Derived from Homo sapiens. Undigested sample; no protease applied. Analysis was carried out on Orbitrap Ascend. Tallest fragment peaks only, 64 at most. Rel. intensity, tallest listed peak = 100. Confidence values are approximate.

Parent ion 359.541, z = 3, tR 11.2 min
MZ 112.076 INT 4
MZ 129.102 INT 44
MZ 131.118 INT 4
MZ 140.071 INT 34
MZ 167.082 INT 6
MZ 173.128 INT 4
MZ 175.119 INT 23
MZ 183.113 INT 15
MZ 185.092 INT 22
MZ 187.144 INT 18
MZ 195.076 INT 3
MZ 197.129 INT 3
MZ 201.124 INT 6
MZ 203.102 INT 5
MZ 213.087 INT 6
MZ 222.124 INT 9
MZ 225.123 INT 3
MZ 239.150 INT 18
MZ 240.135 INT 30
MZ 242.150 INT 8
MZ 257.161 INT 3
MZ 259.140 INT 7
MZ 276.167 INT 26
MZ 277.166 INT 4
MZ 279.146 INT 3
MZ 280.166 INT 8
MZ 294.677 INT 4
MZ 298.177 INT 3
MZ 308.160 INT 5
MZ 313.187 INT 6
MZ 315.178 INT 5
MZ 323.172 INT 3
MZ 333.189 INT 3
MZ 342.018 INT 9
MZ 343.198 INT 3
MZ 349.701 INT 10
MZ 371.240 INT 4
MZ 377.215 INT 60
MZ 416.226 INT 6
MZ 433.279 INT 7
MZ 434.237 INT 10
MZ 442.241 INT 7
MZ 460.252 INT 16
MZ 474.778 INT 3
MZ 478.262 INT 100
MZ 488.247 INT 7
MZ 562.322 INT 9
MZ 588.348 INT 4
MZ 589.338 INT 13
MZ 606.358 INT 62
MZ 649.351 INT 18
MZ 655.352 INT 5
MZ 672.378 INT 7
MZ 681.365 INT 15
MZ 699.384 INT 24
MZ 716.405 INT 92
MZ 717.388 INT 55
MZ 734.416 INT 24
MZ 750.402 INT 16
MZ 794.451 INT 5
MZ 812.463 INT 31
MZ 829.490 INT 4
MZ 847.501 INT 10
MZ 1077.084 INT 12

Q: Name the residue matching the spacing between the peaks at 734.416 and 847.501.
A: The gap is 113.085, which matches leucine or isoleucine (L/I), residue mass 113.084.

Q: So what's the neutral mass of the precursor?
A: Using (m/z − 1.00728) × 3, the mass is 1075.601 Da.

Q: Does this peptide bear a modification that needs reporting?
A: Nope.

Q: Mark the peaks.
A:
- 175.119: y1 +R
- 276.167: y2 +T
- 377.215: y3 +T
- 478.262: y4 +T
- 606.358: y5 +K
- 734.416: y6 +Q
- 847.501: y7 +I
- 474.778: y8^2 +T
- 343.198: b3 +QTI
- 259.140: y2-17
- 460.252: y4-18
- 588.348: y5-18
- 294.677: y5-18^2
- 716.405: y6-18
- 717.388: y6-17
- 829.490: y7-18
- 213.087: b2-17
- 185.092: TT-18 internal
- 203.102: TT internal
- 242.150: IQ internal
- 257.161: QK internal

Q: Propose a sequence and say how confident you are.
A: {"QTIQKTTTR": 0.99}

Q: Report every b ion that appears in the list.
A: b3.

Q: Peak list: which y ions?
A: y1, y2, y3, y4, y5, y6, y7 and y8.